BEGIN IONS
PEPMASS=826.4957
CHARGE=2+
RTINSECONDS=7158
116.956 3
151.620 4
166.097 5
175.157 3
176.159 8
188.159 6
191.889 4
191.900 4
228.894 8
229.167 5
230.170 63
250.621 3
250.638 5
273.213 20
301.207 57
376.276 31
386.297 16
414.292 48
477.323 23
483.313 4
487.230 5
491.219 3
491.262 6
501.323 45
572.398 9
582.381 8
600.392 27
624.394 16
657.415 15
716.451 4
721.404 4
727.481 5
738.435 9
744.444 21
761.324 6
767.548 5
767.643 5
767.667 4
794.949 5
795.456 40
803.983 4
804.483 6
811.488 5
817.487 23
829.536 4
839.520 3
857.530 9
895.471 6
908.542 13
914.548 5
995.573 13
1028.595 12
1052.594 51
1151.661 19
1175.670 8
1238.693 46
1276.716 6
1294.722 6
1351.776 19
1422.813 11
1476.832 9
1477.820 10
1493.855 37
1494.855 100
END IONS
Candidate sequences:
* [+229.1629]-AISVGSLGNFTK[+229.1629] (near certain, 99%)
Modifications: a TMT 6/10/11-plex tag on the N-terminus and a TMT 6/10/11-plex tag on K12
Mass error: +3.5 ppm
Bonds covered: 11 of 11
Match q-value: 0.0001
Observed mass: 1650.977 Da
Stretches of unproven order: none
Ion assignments: y1 (376.276) | y2 (477.323) | y3 (624.394) | y4 (738.435) | y5 (795.456) | y6 (908.542) | y7 (995.573) | y8 (1052.594) | y9 (1151.661) | y10 (1238.693) | y11 (1351.776) | b1 (301.207) | b2 (414.292) | b3 (501.323) | b4 (600.392) | b5 (657.415) | b6 (744.444) | b7 (857.530) | b8 (914.548) | b9 (1028.595) | b10 (1175.670) | b11 (1276.716) | y4-NH3 (721.404) | b3-H2O (483.313) | b4-H2O (582.381) | b7-H2O (839.520) | a1 (273.213) | a2 (386.297) | a4 (572.398) | a6 (716.451) | a7 (829.536) | precursor-H2O²⁺ (817.487) | tag ion (230.170)

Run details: The specimen is from Lacticaseibacillus rhamnosus. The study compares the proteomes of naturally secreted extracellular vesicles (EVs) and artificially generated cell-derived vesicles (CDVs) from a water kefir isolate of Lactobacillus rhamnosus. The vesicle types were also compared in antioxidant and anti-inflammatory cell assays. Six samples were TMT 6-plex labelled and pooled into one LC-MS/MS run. Sample details: strain: BS-Pro-8 (KCTC 15876BP); material: bacterial vesicles (extracellular vesicles and cell-derived vesicles, pooled); method: TMT 6-plex, nano-LC C18, Orbitrap Exploris 480; tmt channels: extracellular vesicles and cell-derived vesicles. The digest was prepared with trypsin. Fragmentation technique: HCD.